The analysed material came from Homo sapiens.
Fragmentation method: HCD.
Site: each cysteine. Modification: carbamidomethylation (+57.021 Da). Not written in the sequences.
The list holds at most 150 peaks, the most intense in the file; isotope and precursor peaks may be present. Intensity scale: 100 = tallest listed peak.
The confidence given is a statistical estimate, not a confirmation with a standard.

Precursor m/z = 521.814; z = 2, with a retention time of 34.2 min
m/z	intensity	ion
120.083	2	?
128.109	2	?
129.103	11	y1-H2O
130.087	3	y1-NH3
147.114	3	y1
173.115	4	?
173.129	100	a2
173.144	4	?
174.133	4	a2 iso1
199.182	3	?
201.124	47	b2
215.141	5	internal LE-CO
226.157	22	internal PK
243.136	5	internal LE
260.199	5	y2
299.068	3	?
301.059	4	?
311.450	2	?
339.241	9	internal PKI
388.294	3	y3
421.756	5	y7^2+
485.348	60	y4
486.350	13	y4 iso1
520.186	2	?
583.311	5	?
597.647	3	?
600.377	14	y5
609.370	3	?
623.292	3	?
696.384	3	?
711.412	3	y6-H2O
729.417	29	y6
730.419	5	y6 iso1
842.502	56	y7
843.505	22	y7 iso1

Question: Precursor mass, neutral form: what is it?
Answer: Result 1041.613 Da; calc: (m/z − 1.00728) × 2.

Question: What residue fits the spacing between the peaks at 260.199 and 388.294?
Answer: Gap: 128.095 | Match: lysine (K) | Residue mass: 128.095

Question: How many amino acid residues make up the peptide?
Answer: Length: 9 residues.

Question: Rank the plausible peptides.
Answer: SLLEDPKIK
Certainty: very strong, 99%

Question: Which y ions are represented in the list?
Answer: y1, y2, y3, y4, y5, y6 and y7.

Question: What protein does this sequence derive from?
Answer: Aldo-keto reductase family 1 member B10 (AKR1B10, O60218), residues 227 to 235; it is shared, with other genes numbering 1.

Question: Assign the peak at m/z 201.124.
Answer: What appears at m/z 201.124 is b2, namely the first 2 residues (SL), charge 1+.